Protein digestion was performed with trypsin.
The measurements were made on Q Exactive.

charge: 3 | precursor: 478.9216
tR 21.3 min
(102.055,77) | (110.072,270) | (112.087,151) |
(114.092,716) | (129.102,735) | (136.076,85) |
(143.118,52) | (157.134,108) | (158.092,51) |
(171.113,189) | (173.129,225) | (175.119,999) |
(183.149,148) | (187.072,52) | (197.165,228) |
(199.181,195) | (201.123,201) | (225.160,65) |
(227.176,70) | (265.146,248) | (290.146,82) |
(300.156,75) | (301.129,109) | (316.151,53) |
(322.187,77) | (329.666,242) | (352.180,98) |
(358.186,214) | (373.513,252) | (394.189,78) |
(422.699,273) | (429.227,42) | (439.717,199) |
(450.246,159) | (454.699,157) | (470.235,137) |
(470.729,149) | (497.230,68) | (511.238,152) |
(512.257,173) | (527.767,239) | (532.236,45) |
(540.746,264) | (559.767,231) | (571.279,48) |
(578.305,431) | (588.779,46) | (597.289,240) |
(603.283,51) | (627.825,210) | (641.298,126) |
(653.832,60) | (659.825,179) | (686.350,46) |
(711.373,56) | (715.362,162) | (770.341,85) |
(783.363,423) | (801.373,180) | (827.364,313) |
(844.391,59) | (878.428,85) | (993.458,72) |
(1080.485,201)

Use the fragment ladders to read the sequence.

With m/z 478.9216 and charge 3+, the precursor has a neutral mass of 1433.743 Da.

Take water plus a proton (19.018) as the start and read the y series from the C-terminus:
y1 175.119: +156.101 = R
y2 322.187: +147.068 = F
y3 450.246: +128.059 = Q
y4 578.305: +128.059 = Q
y5 715.362: +137.057 = H
y6 878.428: +163.066 = Y
y7 993.458: +115.030 = D
y8 1080.485: +87.027 = S
Delta mass, final y ion to intact peptide (MH+): 354.27 = an unresolved gap

These singly charged ions give only part of the sequence: [gap 354.27]SDYHQQFR.

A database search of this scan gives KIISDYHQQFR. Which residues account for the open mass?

- KII: calculated 354.263, observed 354.27
The whole peptide comes to 1433.742 Da, against 1433.743 measured.

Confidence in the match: very strong
Labelled peaks: imm H = 110.07, imm R-NH3 = 112.09, imm Y = 136.08, y1-NH3 = 158.09, y1 = 175.12, b2-NH3 = 225.16, int ISD = 316.15, y2 = 322.19, y5++ = 358.19, b7++ = 429.23, y6++ = 439.72, y3 = 450.25, y7++ = 497.23, y8-NH3++ = 532.24, y8++ = 540.75, y4 = 578.31, y9-NH3++ = 588.78, y9++ = 597.29, y10++ = 653.83, y5 = 715.36, y6 = 878.43, y7 = 993.46, y8 = 1080.49